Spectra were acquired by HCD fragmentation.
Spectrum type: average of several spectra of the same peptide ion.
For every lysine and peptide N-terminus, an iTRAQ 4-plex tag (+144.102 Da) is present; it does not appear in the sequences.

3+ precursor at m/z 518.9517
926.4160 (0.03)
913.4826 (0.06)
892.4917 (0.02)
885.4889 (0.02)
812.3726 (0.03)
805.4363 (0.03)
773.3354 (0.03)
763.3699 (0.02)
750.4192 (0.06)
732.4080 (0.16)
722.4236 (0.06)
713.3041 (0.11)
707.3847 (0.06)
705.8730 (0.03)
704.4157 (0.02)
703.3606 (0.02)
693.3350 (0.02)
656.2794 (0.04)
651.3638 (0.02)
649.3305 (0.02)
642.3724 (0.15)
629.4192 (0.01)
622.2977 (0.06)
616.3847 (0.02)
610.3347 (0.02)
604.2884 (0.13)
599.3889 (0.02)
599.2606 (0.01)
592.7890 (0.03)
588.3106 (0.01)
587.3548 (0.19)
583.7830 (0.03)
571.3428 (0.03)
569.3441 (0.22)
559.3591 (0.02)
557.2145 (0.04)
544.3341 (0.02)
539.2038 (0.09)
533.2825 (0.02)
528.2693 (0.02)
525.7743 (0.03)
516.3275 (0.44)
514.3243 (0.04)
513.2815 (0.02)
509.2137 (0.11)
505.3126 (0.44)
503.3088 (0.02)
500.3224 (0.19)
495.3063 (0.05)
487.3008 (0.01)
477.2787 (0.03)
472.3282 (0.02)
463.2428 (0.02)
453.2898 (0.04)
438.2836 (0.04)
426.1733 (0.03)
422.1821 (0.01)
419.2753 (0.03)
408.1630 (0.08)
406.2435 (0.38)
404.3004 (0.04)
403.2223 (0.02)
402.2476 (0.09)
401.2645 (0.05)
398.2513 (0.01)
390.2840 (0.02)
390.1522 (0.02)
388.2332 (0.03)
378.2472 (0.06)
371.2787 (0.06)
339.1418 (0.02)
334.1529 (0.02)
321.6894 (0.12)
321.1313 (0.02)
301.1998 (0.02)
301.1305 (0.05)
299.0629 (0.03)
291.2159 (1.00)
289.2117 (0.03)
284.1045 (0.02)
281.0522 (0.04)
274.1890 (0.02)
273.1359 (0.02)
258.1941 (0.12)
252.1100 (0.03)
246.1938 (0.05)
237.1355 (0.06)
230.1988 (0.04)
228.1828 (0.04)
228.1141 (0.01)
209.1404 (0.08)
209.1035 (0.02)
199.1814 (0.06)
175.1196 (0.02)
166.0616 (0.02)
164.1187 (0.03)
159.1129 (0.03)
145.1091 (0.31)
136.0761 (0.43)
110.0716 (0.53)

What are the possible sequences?
LIESYYHVDK
Conf.: very strong

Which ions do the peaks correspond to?
110.0716 [immonium H]; 136.0761 [immonium Y]; 145.1091 [cleaved tag]; 209.1404 [internal HV-28]; 230.1988 [a1]; 237.1355 [internal HV]; 258.1941 [b1]; 273.1359 [internal YH-28]; 274.1890 [y1-17]; 291.2159 [y1]; 301.1305 [internal YH]; 321.6894 [y4^2]; 371.2787 [b2]; 388.2332 [y2-18]; 403.2223 [y5^2]; 406.2435 [y2]; 472.3282 [a3]; 487.3008 [y3-18]; 500.3224 [b3]; 505.3126 [y3]; 513.2815 [precursor-17^3]; 525.7743 [b7^2]; 528.2693 [y7^2]; 559.3591 [a4]; 569.3441 [b4-18]; 583.7830 [y8-18^2]; 587.3548 [b4]; 592.7890 [y8^2]; 642.3724 [y4]; 649.3305 [y9^2]; 722.4236 [a5]; 732.4080 [b5-18]; 750.4192 [b5]; 805.4363 [y5]; 885.4889 [a6]; 913.4826 [b6]

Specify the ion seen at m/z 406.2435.
What appears at m/z 406.2435 is y2, namely the last 2 residues (DK), charge 1+.

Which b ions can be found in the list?
b1, b2, b3, b4, b5, b6 and b7.